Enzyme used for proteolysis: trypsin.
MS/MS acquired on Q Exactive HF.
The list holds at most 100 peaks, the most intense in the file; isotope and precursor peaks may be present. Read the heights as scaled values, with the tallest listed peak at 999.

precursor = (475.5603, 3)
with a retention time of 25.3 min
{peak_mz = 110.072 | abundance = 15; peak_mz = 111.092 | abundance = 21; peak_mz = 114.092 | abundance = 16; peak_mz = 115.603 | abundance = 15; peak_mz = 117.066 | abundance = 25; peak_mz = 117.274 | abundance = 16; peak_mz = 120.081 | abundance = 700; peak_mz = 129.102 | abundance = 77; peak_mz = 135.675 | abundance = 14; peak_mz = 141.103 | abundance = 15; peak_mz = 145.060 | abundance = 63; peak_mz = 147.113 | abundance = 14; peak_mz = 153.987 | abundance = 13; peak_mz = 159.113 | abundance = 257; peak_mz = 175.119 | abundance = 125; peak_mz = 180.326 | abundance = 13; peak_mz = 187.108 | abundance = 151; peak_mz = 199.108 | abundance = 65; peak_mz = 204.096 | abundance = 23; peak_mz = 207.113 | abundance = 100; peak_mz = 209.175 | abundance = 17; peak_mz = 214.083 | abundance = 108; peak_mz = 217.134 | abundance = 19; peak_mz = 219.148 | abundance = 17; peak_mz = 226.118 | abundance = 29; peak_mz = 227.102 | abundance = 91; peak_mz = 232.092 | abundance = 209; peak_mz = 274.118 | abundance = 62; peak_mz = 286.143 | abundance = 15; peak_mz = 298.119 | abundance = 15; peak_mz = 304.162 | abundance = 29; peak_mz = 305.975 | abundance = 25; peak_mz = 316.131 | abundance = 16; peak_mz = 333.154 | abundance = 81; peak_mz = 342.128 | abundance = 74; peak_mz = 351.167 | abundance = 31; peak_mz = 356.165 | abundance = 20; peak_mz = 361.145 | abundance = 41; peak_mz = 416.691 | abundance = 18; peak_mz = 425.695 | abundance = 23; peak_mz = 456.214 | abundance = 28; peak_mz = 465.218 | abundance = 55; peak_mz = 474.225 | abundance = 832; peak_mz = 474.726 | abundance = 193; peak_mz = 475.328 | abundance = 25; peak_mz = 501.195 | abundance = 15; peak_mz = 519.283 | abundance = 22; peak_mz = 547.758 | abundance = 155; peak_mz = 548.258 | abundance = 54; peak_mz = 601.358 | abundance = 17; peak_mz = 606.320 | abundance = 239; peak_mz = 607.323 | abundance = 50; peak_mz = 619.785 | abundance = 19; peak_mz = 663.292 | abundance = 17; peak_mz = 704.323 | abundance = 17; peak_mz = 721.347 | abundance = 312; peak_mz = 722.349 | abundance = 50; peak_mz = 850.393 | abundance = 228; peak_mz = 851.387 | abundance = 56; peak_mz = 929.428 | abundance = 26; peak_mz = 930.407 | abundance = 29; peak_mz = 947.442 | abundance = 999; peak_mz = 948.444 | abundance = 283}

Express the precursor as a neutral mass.
Taking the proton mass 1.00728 off the m/z and then multiplying by 3 gives 1423.659 Da.

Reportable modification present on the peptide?
No, nothing to report.

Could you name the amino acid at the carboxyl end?
R (arginine).

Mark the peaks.
117.066 int. SG-CO, 120.081 F immonium, 145.060 int. SG, 159.113 a2, 175.119 y1, 187.108 b2, 199.108 int. PE-CO, 214.083 int. SGS-H2O, 226.118 b3-H2O, 227.102 int. PE, 232.092 int. SGS, 304.162 y2, 342.128 int. PED, 416.691 y7-H2O++, 425.695 y7++, 465.218 y8-H2O++, 519.283 y4, 547.758 y9++, 548.258 y9++ M+1, 606.320 y5, 607.323 y5 M+1, 619.785 y11++, 663.292 y12++, 704.323 b7, 721.347 y6, 722.349 y6 M+1, 850.393 y7, 929.428 y8-H2O, 930.407 y8-NH3, 947.442 y8, 948.444 y8 M+1

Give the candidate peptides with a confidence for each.
VSGSFPEDSSKER
Conf.: high

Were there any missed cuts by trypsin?
1 altogether: after K11.

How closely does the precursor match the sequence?
The theoretical value, m/z 475.5599, yields a relative error of +0.8 ppm.

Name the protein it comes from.
Syntaxin-7 (STX7, O15400), residues 128 to 140.

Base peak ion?
The peak at m/z 947.442 belongs to y8, i.e. the last 8 residues (PEDSSKER), charge 1+.